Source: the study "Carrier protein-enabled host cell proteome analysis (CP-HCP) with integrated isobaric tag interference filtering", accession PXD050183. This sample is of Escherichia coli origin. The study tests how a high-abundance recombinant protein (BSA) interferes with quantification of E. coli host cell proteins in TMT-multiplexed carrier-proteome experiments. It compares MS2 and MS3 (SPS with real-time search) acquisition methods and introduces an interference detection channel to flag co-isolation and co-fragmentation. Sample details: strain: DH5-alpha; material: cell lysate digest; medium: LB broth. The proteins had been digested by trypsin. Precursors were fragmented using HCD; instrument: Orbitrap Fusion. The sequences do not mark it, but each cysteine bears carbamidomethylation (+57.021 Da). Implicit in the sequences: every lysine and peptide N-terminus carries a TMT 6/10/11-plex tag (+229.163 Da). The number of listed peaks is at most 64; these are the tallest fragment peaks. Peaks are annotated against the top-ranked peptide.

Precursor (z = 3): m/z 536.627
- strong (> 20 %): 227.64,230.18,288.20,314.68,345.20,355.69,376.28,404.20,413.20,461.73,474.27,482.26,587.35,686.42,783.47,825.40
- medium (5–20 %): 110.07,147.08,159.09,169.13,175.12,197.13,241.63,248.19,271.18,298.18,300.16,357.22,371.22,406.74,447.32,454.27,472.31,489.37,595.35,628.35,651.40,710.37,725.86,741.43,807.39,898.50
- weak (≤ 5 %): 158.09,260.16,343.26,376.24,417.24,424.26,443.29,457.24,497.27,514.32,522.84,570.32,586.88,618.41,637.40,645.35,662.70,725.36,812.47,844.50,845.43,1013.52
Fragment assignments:
175.12  y1
288.20  y2
417.24  y3
474.27  y4
587.35  y5
686.42  y6
783.47  y7
898.50  y8
1013.52  y9
345.20  b1
482.26  b2
241.63  b2++
595.35  b3
298.18  b3++
710.37  b4
355.69  b4++
825.40  b5
413.20  b5++
461.73  b6++
158.09  y1-NH3
271.18  y2-NH3
457.24  y4-NH3
570.32  y5-NH3
807.39  b5-H2O
404.20  b5-H2O++
454.27  a2
169.13  int PV-CO
197.13  int PV
300.16  int IGE
110.07  imm. H
Matches:
  DHLDDPVIGELR, almost certain
Calculated monoisotopic mass: 1606.8518 Da; Bond coverage: 11 of 11; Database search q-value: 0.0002; Source protein: NADH-quinone oxidoreductase subunit C/D (nuoC, Q8XCW9); Residues: 19-30; Species: Escherichia coli; Measured neutral mass: 1606.859 Da